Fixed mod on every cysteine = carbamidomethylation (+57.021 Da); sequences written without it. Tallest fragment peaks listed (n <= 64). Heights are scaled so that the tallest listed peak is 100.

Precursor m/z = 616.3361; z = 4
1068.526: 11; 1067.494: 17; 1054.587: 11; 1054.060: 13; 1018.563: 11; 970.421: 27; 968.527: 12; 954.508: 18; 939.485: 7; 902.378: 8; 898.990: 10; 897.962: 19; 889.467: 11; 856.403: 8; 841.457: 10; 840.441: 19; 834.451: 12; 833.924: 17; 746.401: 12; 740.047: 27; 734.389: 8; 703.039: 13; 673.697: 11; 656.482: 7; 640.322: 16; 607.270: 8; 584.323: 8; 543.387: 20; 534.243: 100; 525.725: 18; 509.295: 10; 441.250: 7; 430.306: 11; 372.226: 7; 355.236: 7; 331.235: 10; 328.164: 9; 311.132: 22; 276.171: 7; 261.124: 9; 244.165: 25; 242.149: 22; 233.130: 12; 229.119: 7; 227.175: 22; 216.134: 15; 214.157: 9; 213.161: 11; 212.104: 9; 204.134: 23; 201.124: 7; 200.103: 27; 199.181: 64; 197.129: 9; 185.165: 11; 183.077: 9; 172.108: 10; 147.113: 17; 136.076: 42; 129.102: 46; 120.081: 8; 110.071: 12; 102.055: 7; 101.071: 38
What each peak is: 101.071 = immonium Q, 102.055 = immonium E, 110.071 = immonium H, 129.102 = y1-H2O, 147.113 = y1, 199.181 = a2, 227.175 = b2, 244.165 = y2, 328.164 = QAQ internal, 355.236 = b3, 372.226 = y3, 640.322 = y5, 703.039 = y18(3+), 734.389 = y12(2+), 740.047 = b19(3+), 833.924 = y14(2+), 840.441 = y7, 897.962 = y15(2+), 954.508 = y16(2+), 968.527 = b17-NH3(2+), 1054.060 = y18(2+)
Likeliest peptide: LLQAQLQAQKEELQSLMHQPK picked at isotope +1, 90%
Molecular formula: C107H181N31O33S | Share of listed intensity explained: 40% | Bond coverage: 11 of 20 | Measured neutral mass: 2461.315 Da (M+1 peak)

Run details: Material from Homo sapiens was analysed. Cleaved with trypsin. The fragmentation method was HCD.